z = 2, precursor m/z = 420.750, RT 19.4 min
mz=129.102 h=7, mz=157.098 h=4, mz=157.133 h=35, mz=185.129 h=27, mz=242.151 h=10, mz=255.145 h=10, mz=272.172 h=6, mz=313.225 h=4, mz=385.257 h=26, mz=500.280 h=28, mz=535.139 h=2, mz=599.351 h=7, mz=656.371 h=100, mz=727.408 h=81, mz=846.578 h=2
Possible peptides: {"IAGVDLPR": 0.99}
Formula: C37H65N11O11
Matched intensity: 98%
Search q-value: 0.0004
From protein: Small ribosomal subunit protein uS13 (rpsM, A0A4P9C8H4)
Protein positions: 4-11
Stretches of unproven order: P7-R8
What each peak is:
mz=129.102 h=7 annotation=int. GV-CO, mz=157.098 h=4 annotation=int. GV, mz=157.133 h=35 annotation=a2, mz=185.129 h=27 annotation=b2, mz=242.151 h=10 annotation=b3, mz=255.145 h=10 annotation=y2-NH3, mz=272.172 h=6 annotation=y2, mz=313.225 h=4 annotation=unknown, mz=385.257 h=26 annotation=y3, mz=500.280 h=28 annotation=y4, mz=535.139 h=2 annotation=unknown, mz=599.351 h=7 annotation=y5, mz=656.371 h=100 annotation=y6, mz=727.408 h=81 annotation=y7, mz=846.578 h=2 annotation=unknown

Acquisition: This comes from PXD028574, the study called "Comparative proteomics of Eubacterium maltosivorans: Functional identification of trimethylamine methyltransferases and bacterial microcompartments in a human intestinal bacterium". The analysed material came from Eubacterium maltosivorans. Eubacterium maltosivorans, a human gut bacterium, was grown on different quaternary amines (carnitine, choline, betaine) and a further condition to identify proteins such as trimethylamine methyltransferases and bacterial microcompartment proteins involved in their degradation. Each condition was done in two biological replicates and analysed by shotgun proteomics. Recorded for this sample: material: cells; medium: basal medium with 2.5 g/L peptone and 2.5 g/L yeast extract; time: late exponential phase. The sample was digested using trypsin. Instrument: Orbitrap Exploris 480; fragmentation: HCD.